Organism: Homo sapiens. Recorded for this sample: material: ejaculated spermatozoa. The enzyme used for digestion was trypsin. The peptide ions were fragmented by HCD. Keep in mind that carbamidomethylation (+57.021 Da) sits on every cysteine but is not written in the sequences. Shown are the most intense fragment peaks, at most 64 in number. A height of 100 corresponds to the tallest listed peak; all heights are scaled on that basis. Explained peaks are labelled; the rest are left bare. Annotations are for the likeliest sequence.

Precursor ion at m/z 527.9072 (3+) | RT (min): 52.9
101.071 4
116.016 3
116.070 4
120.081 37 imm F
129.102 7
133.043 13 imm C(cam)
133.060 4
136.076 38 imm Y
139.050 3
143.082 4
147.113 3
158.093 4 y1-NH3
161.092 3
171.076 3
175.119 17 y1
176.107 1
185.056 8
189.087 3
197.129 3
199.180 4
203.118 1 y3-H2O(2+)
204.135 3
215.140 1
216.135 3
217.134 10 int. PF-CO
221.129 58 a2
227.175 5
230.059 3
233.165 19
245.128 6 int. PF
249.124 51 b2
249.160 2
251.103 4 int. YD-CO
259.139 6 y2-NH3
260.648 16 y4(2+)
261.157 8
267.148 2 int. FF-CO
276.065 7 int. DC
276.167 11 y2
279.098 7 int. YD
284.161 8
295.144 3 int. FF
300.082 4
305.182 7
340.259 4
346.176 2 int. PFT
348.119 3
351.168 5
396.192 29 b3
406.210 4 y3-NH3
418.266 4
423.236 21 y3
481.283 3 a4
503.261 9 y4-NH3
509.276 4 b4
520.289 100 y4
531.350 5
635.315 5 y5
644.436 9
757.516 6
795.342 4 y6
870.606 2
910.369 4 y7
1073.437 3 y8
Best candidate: TFFIYDCDPFTR 99%
Mods: only the fixed ones | Formula: C74H100N16O21S | Error: +1.8 ppm | Matched intensity: 75% | Taxon: Homo sapiens | Observed mass: 1580.700 Da | Stretches of unproven order: T1-F2